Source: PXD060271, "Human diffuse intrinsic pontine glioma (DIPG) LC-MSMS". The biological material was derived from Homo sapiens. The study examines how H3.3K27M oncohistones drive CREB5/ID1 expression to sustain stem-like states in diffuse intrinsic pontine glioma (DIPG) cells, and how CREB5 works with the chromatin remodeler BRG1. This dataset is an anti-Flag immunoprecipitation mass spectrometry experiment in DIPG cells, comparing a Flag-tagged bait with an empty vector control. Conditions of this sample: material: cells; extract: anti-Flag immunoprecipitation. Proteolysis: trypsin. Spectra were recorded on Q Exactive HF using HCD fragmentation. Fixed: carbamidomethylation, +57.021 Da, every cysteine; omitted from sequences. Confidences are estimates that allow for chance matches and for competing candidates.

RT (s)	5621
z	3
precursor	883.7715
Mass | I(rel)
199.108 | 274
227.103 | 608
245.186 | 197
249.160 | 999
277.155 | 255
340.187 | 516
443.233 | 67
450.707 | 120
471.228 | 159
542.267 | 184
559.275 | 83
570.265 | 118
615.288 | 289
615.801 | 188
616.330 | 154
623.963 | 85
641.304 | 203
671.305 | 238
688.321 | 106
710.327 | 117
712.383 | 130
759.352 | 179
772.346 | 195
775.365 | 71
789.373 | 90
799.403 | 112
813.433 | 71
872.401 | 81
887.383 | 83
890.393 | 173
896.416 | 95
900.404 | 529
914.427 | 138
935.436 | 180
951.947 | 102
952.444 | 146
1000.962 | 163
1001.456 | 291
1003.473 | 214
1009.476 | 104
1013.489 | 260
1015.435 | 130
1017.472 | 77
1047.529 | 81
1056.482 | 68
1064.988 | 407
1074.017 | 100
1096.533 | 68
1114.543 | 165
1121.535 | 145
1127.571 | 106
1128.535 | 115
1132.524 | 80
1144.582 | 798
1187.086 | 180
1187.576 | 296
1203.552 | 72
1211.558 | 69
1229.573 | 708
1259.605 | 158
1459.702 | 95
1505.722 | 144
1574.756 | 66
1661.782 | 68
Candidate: YLPELMAEKDSLDPSFTHAMQLL, 99%
Monoisotopic mass: 2648.2866 Da; Precursor error: +2.3 ppm; Intensity explained: 43%; Protein: KH domain-containing, RNA-binding, signal transduction-associated protein 1 (KHDRBS1, Q07666); Protein positions: 103-125; Taxon: Homo sapiens; Precursor neutral mass: 2648.293 Da; Order not shown by the fragments: Y1-L2, P3-E4, M6-K9, S11-L12, S15-F16, H18-Q21
Identified fragments: 245.186: y2+, 249.160: a2+, 277.155: b2+, 340.187: int. LPE, 471.228: int. PELM, 542.267: int. PELMA, 570.265: int. PSFTH, 616.330: b5+, 641.304: int. PSFTHA, 671.305: int. PELMAE, 712.383: y6+, 813.433: y7+, 1017.472: y18++, 1047.529: y9+, 1064.988: b19-NH3++, 1074.017: y19++, 1127.571: y10-NH3+, 1144.582: y10+, 1187.086: y21++, 1259.605: y11+, 1459.702: y13+, 1505.722: b13+, 1574.756: y14+